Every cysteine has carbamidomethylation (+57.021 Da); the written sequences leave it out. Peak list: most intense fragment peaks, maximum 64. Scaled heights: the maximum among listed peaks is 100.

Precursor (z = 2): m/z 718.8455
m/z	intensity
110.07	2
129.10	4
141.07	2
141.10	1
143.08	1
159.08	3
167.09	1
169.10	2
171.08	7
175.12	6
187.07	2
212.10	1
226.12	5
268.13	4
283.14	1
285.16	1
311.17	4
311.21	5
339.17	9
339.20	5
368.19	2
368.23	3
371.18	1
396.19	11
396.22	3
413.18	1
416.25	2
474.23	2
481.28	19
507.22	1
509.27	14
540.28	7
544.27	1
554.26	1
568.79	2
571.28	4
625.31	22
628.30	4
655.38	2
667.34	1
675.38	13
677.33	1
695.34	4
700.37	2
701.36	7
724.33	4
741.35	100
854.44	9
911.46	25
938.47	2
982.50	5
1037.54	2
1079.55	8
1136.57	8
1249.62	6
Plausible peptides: unidentified

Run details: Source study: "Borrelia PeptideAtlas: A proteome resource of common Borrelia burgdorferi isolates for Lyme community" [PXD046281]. The sample derives from Borreliella burgdorferi. Experimental condition: run type: fraction series; strain: B31-5A4; extract: total proteome, high pH reversed-phase fractionation; fraction: fraction 8.